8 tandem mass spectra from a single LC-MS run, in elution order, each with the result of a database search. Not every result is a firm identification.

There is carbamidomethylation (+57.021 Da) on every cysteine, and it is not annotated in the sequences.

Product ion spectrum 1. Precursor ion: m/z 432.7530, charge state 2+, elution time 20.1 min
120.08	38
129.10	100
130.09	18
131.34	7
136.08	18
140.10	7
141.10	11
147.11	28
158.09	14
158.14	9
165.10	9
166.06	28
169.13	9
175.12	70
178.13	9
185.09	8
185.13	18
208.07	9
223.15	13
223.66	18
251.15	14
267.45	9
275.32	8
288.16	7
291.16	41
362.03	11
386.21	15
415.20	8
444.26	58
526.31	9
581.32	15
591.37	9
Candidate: no confident match

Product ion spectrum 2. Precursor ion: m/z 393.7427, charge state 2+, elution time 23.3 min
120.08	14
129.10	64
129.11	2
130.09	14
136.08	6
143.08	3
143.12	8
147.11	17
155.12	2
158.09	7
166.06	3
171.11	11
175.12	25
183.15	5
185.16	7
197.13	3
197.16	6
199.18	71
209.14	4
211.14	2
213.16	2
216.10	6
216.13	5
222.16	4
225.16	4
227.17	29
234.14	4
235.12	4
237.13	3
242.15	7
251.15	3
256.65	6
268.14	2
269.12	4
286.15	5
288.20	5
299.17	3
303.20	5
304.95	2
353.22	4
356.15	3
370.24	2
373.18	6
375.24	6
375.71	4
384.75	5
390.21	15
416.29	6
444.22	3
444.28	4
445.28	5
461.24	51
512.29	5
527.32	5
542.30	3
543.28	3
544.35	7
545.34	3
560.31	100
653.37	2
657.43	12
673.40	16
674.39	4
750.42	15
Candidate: ILLGQSR, 40%
What each peak is:
| m/z | ion |
|---|---|
| 560.31 | y5+ |
| 199.18 | a2+ |
| 227.17 | b2+ |
| 175.12 | y1+ |
| 673.40 | y6+ |
| 390.21 | y3+ |
| 171.11 | int LG |
| 143.12 | int LG-CO |
| 158.09 | y1-NH3+ |
| 216.10 | int QS |
| 373.18 | y3-NH3+ |
| 542.30 | y5-H2O+ |
| 299.17 | int LGQ |
| 543.28 | y5-NH3+ |
| 129.11 | imm. R |

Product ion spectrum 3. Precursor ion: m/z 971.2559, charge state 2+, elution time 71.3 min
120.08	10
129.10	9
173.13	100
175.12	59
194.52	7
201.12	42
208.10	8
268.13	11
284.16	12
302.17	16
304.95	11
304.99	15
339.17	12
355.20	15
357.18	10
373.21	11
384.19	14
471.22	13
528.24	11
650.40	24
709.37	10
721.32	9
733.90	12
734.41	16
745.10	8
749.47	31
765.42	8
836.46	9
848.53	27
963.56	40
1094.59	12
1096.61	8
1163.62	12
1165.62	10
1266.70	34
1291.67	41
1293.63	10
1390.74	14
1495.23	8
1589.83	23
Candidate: no reliable match

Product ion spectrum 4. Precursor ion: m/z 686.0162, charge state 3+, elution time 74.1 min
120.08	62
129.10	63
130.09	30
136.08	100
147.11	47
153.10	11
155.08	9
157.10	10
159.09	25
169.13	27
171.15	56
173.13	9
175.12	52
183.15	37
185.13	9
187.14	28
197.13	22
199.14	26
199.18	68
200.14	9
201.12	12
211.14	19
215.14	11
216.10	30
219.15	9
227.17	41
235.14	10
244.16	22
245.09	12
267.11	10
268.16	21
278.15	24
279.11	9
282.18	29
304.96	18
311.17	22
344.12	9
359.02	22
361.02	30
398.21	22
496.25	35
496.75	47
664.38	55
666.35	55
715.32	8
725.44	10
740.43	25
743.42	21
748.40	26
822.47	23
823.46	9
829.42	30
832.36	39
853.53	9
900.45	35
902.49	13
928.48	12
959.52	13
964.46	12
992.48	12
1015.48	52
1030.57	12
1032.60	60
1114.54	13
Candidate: unassigned
Part of the spectrum fits: FTHGFQNIVDAYGIGTYR, charge 3, m/z 687.00; its peaks: y1+ 175.12, y4+ 496.25, y6+ 666.35, y7+ 829.42, y8+ 900.45, y9+ 1015.48

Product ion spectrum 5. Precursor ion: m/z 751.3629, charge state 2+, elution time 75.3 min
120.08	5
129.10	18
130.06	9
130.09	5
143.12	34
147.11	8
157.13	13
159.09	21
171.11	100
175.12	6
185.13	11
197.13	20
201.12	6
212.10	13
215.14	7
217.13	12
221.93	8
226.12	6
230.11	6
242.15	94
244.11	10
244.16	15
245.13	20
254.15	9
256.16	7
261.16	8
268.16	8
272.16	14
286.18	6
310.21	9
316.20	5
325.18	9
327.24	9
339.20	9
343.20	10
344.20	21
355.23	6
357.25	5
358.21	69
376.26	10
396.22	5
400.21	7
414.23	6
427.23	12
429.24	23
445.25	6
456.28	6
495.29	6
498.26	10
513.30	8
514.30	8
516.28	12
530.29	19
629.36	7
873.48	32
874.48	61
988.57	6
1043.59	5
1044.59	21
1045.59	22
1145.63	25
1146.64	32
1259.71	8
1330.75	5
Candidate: unknown

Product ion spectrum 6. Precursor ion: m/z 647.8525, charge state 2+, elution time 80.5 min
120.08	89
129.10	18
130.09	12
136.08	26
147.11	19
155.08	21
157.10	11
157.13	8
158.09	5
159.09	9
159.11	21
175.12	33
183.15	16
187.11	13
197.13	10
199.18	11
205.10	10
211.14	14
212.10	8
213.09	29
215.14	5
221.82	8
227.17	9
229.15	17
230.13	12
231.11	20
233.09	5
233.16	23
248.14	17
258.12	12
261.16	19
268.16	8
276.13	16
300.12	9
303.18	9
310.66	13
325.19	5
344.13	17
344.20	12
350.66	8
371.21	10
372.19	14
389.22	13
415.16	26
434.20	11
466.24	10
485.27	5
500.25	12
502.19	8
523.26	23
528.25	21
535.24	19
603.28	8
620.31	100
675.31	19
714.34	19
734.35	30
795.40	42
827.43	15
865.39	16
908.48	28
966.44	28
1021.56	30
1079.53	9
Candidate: LSGPLISDFFAK, 70%
What each peak is:
| m/z | ion |
|---|---|
| 120.08 | imm. F |
| 147.11 | y1+ |
| 714.34 | y6+ |
| 129.10 | y1-H2O+ |
| 827.43 | y7+ |
| 130.09 | y1-NH3+ |

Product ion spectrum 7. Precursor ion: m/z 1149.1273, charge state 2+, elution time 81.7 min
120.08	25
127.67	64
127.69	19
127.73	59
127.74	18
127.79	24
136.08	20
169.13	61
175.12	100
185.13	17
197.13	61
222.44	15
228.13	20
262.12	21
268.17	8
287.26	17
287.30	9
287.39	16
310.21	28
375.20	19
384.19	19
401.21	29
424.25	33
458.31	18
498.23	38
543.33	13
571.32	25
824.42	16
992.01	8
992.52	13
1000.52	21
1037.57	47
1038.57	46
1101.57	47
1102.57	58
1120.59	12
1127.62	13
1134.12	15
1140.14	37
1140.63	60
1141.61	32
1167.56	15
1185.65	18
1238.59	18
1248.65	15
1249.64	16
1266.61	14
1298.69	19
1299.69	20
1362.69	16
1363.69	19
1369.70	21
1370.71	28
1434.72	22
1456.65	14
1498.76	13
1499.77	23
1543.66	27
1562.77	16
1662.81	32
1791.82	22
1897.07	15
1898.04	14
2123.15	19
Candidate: no confident match

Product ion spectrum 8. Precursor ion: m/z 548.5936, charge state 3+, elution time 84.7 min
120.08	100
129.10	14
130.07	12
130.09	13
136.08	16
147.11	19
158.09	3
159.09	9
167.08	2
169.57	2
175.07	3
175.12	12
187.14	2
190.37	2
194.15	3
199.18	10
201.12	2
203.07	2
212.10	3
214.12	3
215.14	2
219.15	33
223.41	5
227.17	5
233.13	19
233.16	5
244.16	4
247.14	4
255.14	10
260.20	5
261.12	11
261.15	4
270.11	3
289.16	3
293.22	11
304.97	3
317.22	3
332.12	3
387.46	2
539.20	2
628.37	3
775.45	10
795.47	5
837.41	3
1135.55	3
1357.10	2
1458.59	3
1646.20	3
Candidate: none found

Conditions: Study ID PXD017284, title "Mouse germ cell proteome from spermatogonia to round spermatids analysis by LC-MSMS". Sampled organism(s): Mus musculus. Sample details: material: male germ cells; fraction: fraction 5. The digest was prepared with trypsin. Acquisition: HCD on Q Exactive HF.